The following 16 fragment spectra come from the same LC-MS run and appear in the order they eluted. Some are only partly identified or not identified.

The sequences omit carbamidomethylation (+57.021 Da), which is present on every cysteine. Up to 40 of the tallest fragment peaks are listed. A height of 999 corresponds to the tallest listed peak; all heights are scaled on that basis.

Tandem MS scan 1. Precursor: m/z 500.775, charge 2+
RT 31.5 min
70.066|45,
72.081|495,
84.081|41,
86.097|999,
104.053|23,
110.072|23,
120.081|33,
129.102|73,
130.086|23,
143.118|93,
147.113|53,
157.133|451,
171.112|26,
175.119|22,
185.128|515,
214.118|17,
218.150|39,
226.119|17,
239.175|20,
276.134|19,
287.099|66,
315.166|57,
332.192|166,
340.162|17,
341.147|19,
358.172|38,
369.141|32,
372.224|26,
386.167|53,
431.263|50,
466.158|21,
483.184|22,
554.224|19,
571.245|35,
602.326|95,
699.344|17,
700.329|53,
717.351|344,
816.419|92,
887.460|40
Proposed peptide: IAVN[+0.9840]GNVNAK (98%)
Fragment assignments:
imm L/I: 86.10
b2: 185.13
imm V: 72.08
a2: 157.13
y7: 717.35
y3: 332.19
y6: 602.33
int. AV-CO: 143.12
y8: 816.42
y1-H2O: 129.10
int. N[+0.9840]GN: 287.10
y3-NH3: 315.17
int. VN[+0.9840]GN: 386.17
y1: 147.11
y7-NH3: 700.33
y4: 431.26
imm K-NH3: 84.08
y9: 887.46
y2: 218.15
int. AV: 171.11
y1-NH3: 130.09
int. NV: 214.12

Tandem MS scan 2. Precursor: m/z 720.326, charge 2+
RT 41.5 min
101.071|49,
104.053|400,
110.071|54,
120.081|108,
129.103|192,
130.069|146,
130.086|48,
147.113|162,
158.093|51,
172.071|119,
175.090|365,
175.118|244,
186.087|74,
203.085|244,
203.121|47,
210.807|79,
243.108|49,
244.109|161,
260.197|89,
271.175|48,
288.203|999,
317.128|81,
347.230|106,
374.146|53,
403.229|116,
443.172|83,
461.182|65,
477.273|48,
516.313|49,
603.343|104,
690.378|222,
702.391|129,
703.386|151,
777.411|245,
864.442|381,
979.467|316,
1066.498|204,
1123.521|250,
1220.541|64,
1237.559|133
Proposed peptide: MANGSDSSSSIDLR (99%)
Fragment assignments:
y2: 288.20
imm M: 104.05
y8: 864.44
a2: 175.09
y9: 979.47
y11: 1123.52
y7: 777.41
y1: 175.12
b2: 203.09
y6: 690.38
y10: 1066.50
y12: 1237.56
int. NG: 172.07
y3: 403.23
y5: 603.34
b5-H2O: 443.17
b3: 317.13
int. AN: 186.09
b5: 461.18
y12-NH3: 1220.54
b4: 374.15
y1-NH3: 158.09
int. ANG: 243.11
y4: 516.31
y2-NH3: 271.18

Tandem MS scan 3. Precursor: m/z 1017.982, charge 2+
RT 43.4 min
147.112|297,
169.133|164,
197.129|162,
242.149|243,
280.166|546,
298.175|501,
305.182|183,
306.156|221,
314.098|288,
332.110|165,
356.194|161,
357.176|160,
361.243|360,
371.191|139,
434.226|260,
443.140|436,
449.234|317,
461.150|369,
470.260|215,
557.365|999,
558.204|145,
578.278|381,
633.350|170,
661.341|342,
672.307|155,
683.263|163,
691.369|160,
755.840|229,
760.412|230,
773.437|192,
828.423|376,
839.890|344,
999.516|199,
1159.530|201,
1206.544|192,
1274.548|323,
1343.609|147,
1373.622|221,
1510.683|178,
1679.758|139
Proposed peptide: AGINPAHVDSEDHIESNTK as its M+1 isotope (99%)
Fragment assignments:
y5: 578.28
y7: 828.42
y15(2+): 839.89
b7: 661.34
y11: 1274.55
y4: 449.23
y1: 147.11
int. DSE-H2O: 314.10
b3: 242.15
b8: 760.41
y13(2+): 755.84
y12: 1373.62
int. PAH: 306.16
y10: 1159.53
b12: 1206.54
y13: 1510.68
a7: 633.35
int. DSE: 332.11
b4: 356.19
y6: 691.37
b13(2+): 672.31
b13: 1343.61

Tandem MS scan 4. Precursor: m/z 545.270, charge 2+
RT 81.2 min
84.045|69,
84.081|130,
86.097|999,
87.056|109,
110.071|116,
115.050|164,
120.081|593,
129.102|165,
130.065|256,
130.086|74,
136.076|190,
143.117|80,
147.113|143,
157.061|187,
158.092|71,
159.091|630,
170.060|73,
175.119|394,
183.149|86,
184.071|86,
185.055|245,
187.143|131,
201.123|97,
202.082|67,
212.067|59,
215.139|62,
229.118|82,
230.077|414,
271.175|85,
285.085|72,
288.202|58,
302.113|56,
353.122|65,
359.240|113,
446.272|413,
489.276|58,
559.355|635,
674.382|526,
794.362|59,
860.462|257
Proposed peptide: NN[+0.9840]WDLSALR (60%); else N[+0.9840]NWDLSALR (35%)
Fragment assignments, taking the likeliest candidate:
imm L/I: 86.10
y5: 559.36
imm W: 159.09
y6: 674.38
b2: 230.08
y4: 446.27
y1: 175.12
y7: 860.46
y3: 359.24
a1: 87.06
int. LS: 201.12
y2-NH3: 271.18
int. DL: 229.12
y1-NH3: 158.09
a2: 202.08
b2-H2O: 212.07
y2: 288.20
int. N[+0.9840]W: 302.11

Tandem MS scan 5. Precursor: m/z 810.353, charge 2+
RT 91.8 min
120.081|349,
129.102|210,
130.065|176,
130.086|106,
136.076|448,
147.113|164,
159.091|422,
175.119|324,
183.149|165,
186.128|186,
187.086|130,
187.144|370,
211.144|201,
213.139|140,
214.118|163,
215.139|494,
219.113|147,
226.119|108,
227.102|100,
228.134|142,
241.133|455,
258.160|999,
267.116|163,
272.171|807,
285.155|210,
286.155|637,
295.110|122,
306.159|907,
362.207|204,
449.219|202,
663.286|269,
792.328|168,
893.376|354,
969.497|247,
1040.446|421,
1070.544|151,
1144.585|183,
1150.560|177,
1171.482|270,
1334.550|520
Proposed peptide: WVYMFTEGNAN[+0.9840]MR (95%); else WVYMFTEGN[+0.9840]ANMR (5%)
Fragment assignments, taking the likeliest candidate:
a2: 258.16
y2: 306.16
b2: 286.16
y11: 1334.55
imm Y: 136.08
imm W: 159.09
y9: 1040.45
y8: 893.38
imm F: 120.08
y1: 175.12
y10: 1171.48
y6: 663.29
b3: 449.22
y7: 792.33
int. YM-CO: 267.12
int. YM: 295.11

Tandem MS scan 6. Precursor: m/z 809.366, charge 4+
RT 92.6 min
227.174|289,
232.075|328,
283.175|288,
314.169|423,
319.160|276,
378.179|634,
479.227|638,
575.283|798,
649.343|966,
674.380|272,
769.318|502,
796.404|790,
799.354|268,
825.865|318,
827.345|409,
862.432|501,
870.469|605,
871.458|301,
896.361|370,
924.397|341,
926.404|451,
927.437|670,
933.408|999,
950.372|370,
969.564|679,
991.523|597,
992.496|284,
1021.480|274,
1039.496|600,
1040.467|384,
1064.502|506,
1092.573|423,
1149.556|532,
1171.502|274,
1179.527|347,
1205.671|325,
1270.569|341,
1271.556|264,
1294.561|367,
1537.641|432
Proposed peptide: VLTNCHNSLCAVGGTINEDDHMFGLTCAK (99%)
Fragment assignments:
y17(2+): 933.41
y6: 649.34
y5-NH3: 575.28
y7: 796.40
y8: 927.44
y4: 479.23
y3: 378.18
b9: 1039.50
y9: 1064.50
y13(2+): 769.32
b8: 926.40
y13: 1537.64
y11: 1294.56
y10: 1179.53
y17-H2O(2+): 924.40
b11: 1270.57
int. CA: 232.08
y14(2+): 825.87
b9-H2O: 1021.48
y22(3+): 799.35

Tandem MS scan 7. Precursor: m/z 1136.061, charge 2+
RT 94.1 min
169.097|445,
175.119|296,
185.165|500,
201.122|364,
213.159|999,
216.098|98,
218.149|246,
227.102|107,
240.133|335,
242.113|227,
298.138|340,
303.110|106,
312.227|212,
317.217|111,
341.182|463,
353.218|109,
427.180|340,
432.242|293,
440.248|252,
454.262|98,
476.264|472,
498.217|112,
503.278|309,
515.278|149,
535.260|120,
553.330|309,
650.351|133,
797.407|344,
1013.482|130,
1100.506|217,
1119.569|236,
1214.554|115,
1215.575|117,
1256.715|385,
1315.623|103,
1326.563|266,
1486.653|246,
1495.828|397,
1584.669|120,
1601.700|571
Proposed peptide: IVVTGTVN[+0.9840]GNTNSSEFFADVAK (85%)
Fragment assignments:
b2: 213.16
y15: 1601.70
a2: 185.17
y2-NH3: 201.12
y7: 797.41
y5: 503.28
b6-H2O: 553.33
y4: 432.24
y14: 1486.65
y2: 218.15
y10: 1100.51
b3: 312.23
y6: 650.35
y9: 1013.48
y15-NH3: 1584.67
y11: 1214.55
y3: 317.22
y12: 1315.62
int. NT: 216.10

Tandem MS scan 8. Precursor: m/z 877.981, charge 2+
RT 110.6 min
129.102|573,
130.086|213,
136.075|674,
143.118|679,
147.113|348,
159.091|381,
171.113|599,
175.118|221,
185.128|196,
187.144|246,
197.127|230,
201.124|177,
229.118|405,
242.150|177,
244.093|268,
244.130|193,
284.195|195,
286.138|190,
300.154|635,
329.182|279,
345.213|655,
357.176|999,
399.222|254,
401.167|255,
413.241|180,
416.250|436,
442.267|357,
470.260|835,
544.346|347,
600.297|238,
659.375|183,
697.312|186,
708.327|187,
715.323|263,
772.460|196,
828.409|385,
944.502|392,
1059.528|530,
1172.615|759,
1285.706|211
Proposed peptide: GIIDAILDGS[+27.9949]IDKAPTK (85%)
Fragment assignments:
b5: 470.26
y11: 1172.62
a2: 143.12
y3: 345.21
int. IDA: 300.15
b2: 171.11
y1-H2O: 129.10
y10: 1059.53
y4: 416.25
int. ID: 229.12
y9: 944.50
a5: 442.27
y1: 147.11
y5: 544.35
int. LDGS[+27.9949]: 401.17
b4: 399.22
y1-NH3: 130.09
y12: 1285.71
y7: 772.46
int. AI: 185.13
b3: 284.20
int. DK: 244.13
int. LDG: 286.14
y6: 659.38
int. IIDA: 413.24
int. ID-CO: 201.12

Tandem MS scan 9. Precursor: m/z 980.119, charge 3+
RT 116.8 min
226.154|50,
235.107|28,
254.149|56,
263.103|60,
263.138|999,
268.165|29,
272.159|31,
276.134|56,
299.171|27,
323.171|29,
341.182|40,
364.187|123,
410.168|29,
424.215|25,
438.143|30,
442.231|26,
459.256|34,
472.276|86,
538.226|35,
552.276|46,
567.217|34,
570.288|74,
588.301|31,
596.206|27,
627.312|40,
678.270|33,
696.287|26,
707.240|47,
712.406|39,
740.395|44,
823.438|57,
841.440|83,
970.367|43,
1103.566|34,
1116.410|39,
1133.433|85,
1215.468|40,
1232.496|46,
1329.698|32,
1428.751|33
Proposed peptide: FDFQGTCNYVLATTGCPGVSTQGLTPF (90%)
Fragment assignments:
y2: 263.14
y3: 364.19
b9: 1133.43
int. PGVSTQ: 570.29
b2: 263.10
int. FQ: 276.13
int. PGV: 254.15
b10: 1232.50
b8: 970.37
int. PGVS: 341.18
b10-NH3: 1215.47
b9-NH3: 1116.41
b4: 538.23
y4-H2O: 459.26
y11: 1103.57
int. GLT: 272.16
int. CNY: 438.14
b3: 410.17
a2: 235.11
int. QGL: 299.17
b6: 696.29
int. PGVST: 442.23

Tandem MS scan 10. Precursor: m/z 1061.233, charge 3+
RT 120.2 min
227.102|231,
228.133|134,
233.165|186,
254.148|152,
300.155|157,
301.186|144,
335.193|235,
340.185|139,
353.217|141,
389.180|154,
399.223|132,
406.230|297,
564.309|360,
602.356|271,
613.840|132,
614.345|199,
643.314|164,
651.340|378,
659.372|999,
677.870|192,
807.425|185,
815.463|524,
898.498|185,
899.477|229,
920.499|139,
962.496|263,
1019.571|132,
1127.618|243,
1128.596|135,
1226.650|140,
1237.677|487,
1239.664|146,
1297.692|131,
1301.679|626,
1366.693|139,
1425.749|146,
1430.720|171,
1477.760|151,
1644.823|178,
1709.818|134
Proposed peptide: ELGVKPLATW[+31.9898]VAGALGGVEPEIM[+15.9949]GVGPVASTK (35%)
Fragment assignments:
y7: 659.37
y13: 1301.68
y9: 815.46
y13-CH4SO: 1237.68
y13(2+): 651.34
b10(2+): 564.31
y4: 406.23
y6: 602.36
y10: 962.50
b10: 1127.62
y3: 335.19
int. EP: 227.10
b11(2+) isotope: 614.35
b13(2+): 677.87
y10-CH4SO: 898.50
y14: 1430.72
int. PEIM[+15.9949]GV: 643.31
b3: 300.16
int. W[+31.9898]VA: 389.18
int. VGP: 254.15
int. VGPV: 353.22
int. PEI: 340.19
int. VAG: 228.13
b11(2+): 613.84
b4: 399.22

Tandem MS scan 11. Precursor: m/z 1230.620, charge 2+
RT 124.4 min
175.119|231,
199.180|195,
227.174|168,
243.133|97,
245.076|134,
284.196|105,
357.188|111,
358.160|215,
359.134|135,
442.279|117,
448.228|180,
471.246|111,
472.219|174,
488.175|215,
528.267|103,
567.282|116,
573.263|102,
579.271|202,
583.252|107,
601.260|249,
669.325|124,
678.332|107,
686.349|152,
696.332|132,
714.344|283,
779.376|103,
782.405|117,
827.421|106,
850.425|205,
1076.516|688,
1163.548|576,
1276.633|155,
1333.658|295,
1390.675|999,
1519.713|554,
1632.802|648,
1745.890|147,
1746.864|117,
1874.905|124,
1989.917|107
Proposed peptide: IIGWDEILEGGLSPEATVMSWR as its M+1 isotope (99%)
Fragment assignments:
y13: 1390.68
y9: 1076.52
y15: 1632.80
y10: 1163.55
y14: 1519.71
y12: 1333.66
b6: 714.34
y1: 175.12
int. GWDE: 488.18
int. DEI: 358.16
y7: 850.43
y4: 579.27
a2: 199.18
y3: 448.23
int. IGWD: 472.22
b2: 227.17
y11: 1276.63
a6: 686.35
y16: 1745.89
int. GWD: 359.13
int. DE: 245.08
b6-H2O: 696.33
y17: 1874.91
b5-H2O: 567.28
int. DEIL: 471.25
int. IGW: 357.19
y5: 678.33
b7: 827.42
b3: 284.20
y6: 779.38
int. EI: 243.13

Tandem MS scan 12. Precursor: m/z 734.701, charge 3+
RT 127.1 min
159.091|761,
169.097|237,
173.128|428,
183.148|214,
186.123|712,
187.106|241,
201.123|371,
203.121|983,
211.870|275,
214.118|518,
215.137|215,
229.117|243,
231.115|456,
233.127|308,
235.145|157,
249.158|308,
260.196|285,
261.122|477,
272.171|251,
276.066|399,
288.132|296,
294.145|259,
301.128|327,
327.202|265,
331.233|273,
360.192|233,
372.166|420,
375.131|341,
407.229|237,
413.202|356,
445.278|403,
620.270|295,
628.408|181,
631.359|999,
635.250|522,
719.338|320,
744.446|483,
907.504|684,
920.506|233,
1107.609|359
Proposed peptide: MVEPYVCDVSLYLWNALK as its M+2 isotope (99%)
Fragment assignments:
y5: 631.36
a2: 203.12
imm W: 159.09
y7: 907.50
int. PYVCD: 635.25
y6: 744.45
int. PY: 261.12
b2: 231.12
int. SL-CO: 173.13
int. WNA: 372.17
y4: 445.28
int. CD: 276.07
int. SL: 201.12
y9: 1107.61
int. VCD: 375.13
int. WN: 301.13
b6: 719.34
int. PY-CO: 233.13
b5: 620.27
y2: 260.20
y3: 331.23
int. VE: 229.12
int. VS: 187.11
int. VS-H2O: 169.10
int. PYV: 360.19

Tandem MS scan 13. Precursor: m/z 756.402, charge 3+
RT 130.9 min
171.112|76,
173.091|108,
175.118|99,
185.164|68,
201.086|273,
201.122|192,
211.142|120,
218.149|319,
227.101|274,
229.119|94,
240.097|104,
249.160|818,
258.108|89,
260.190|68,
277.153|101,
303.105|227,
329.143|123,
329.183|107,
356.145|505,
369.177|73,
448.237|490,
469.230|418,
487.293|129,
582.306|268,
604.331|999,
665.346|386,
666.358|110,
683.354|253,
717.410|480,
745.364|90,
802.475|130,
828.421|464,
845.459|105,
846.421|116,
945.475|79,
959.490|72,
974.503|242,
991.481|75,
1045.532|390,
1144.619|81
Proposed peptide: YLPEELLTYVAEQIGVTEAK as its M+1 isotope (99%)
Fragment assignments:
y6: 604.33
a2: 249.16
int. PEE: 356.15
y4: 448.24
y7: 717.41
y10: 1045.53
y2: 218.15
int. PE: 227.10
int. AE: 201.09
int. PEELL: 582.31
int. PEELLT: 683.35
y9: 974.50
y2-NH3: 201.12
int. AEQ: 329.14
int. LP: 211.14
int. AE-CO: 173.09
y3-H2O: 329.18
y8: 845.46
int. EQ-H2O: 240.10
b2: 277.15
b6: 745.36
int. EQ: 258.11
y11: 1144.62
int. VA: 171.11
b8: 959.49

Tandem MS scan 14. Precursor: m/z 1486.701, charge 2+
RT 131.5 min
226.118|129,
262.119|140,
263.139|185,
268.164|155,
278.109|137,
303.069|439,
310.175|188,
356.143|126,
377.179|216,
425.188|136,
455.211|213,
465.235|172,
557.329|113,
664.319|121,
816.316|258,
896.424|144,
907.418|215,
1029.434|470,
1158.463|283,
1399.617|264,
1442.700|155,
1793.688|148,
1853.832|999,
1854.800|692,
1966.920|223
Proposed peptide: VYNFSAGPAVLPEEVLQEAAAEMMDYK (90%)
Fragment assignments:
y16: 1853.83
y9: 1029.43
y10: 1158.46
y12: 1399.62
y6: 816.32
y17: 1966.92
b3: 377.18
b9: 907.42
int. PEEV: 455.21
y2: 310.18
b2: 263.14
int. PAV: 268.16
int. NF: 262.12
int. AGP: 226.12
int. PEE: 356.14
b6-H2O: 664.32

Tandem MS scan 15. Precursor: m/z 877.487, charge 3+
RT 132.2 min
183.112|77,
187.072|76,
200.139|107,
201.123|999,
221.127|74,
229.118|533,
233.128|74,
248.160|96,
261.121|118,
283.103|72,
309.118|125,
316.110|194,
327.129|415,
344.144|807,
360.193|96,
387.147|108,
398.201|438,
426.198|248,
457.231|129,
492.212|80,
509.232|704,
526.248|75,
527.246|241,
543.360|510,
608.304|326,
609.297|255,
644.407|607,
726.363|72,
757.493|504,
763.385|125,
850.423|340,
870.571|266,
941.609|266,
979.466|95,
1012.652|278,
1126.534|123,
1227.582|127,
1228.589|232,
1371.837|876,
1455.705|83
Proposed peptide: DLDLSTVADEAKPYVAAILTGVVIR as its M+1 isotope (90%)
Fragment assignments:
a2: 201.12
y13: 1371.84
b3: 344.14
y6: 644.41
b2: 229.12
y5: 543.36
y7: 757.49
y10: 1012.65
y8: 870.57
y9: 941.61
int. ADE: 316.11
b4: 457.23
int. PY: 261.12
int. AK: 200.14
int. PYV: 360.19
int. AD: 187.07
b5-H2O: 526.25
int. PY-CO: 233.13
b7-H2O: 726.36

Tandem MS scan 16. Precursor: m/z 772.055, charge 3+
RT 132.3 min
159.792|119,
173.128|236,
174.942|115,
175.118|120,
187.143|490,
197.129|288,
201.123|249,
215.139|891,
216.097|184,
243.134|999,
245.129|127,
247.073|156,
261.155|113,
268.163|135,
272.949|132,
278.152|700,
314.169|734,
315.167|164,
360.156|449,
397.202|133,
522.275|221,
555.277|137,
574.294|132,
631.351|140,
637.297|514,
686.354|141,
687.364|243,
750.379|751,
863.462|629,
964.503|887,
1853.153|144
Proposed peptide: IEALTSAMEDSSITLLDMIMK as its M+2 isotope (90%)
Fragment assignments:
b2: 243.13
a2: 215.14
y8: 964.50
y6: 750.38
b3: 314.17
y2: 278.15
y7: 863.46
y5: 637.30
int. LDM: 360.16
int. SI: 201.12
b7 isotope: 687.36
int. SI-CO: 173.13
y4: 522.28
int. DM: 247.07
b7: 686.35
y10-NH3(2+): 574.29
int. MI: 245.13

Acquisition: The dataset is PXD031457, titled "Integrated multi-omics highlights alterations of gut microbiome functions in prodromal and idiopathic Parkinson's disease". For digestion, trypsin was used. Measured on Q Exactive HF.